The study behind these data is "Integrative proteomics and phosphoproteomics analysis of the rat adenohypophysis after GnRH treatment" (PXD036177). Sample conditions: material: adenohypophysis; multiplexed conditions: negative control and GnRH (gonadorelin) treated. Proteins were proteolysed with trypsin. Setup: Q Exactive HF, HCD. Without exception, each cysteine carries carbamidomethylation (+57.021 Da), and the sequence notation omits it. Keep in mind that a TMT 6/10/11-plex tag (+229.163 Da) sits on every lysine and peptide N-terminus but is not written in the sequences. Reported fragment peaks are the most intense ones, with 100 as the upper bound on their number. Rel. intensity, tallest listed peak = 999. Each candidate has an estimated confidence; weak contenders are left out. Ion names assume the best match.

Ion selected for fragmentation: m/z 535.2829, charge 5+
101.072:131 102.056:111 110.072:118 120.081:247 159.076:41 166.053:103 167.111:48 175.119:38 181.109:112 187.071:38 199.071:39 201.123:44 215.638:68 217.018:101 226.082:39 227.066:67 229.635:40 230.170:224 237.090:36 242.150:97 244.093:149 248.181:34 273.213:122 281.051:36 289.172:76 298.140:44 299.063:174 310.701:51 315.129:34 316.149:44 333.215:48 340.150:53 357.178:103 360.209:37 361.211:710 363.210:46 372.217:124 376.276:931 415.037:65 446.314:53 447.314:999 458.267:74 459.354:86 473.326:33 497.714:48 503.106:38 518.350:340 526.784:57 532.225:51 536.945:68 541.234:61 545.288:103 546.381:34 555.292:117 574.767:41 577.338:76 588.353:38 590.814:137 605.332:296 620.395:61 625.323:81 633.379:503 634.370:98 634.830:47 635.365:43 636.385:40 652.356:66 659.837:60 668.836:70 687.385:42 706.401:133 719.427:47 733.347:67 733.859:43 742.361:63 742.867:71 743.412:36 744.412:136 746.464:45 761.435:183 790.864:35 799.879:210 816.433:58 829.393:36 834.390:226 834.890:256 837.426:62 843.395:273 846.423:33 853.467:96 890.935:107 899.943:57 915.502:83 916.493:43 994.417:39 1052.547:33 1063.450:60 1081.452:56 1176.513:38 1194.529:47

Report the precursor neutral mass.
From (m/z − 1.00728) × 5 we get 2671.378 Da.

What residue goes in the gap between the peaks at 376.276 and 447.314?
Difference 71.038, in line with alanine (A) (residue mass 71.037).

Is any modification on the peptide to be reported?
No modification to report.

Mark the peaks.
376.28 = y1+, 447.31 = y2+, 518.35 = y3+, 633.38 = y4+, 761.44 = y5+, 361.21 = b1+, 458.27 = b2+, 605.33 = b3+, 915.50 = b6+, 1052.55 = b7+, 526.78 = b7++, 555.29 = b8++, 590.81 = b9++, 742.36 = b12++, 799.88 = b13++, 843.40 = b14++, 899.94 = b15++, 744.41 = y5-NH3+, 372.22 = y5-H2O++, 625.32 = b10-H2O++, 668.84 = b11-H2O++, 733.86 = b12-NH3++, 790.86 = b13-H2O++, 834.39 = b14-H2O++, 834.89 = b14-NH3++, 890.94 = b15-H2O++, 333.22 = a1+, 577.34 = a3+, 159.08 = int. AS, 187.07 = int. DA, 201.12 = int. SL, 242.15 = int. LQ, 244.09 = int. QD, 298.14 = int. DSL-H2O, 315.13 = int. QDA, 316.15 = int. DSL, 357.18 = int. LQD, 101.07 = imm(Q), 102.06 = imm(E), 110.07 = imm(H), 120.08 = imm(F), 230.17 = tag ion, 742.87 = b12++ isotope

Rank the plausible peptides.
MPFPVNHGASSEDSLLQDAAK [very strong]

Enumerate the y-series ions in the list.
y1, y2, y3, y4 and y5.